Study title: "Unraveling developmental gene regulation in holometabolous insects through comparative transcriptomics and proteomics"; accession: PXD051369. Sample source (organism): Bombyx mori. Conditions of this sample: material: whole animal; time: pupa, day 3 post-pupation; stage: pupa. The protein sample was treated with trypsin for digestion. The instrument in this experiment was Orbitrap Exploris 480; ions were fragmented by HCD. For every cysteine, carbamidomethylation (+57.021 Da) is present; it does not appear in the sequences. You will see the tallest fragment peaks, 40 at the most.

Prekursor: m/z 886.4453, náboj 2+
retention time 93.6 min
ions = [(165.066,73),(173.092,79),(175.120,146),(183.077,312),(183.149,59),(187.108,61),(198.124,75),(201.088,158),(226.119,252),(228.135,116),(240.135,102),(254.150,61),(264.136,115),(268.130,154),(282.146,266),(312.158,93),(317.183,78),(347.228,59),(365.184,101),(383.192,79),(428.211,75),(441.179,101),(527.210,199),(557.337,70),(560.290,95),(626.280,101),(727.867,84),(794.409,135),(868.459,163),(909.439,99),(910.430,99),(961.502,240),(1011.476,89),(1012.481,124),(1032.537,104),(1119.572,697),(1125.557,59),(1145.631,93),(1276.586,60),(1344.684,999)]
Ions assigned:
- y1, 175.12
- y6, 794.41
- y7, 909.44
- y9, 1119.57
- y9(2+), 560.29
- y11, 1344.68
- b2, 201.09
- b4, 428.21
- y12-H2O(2+), 727.87
- b2-H2O, 183.08
- b3-H2O, 282.15
- a2, 173.09
- internal-SV, 187.11
- internal-QP-CO, 198.12
- internal-QP, 226.12
- internal-VQ, 228.14
Sequence: (ac)-ASVQPQPLDTEEFIR
Reliability: 35%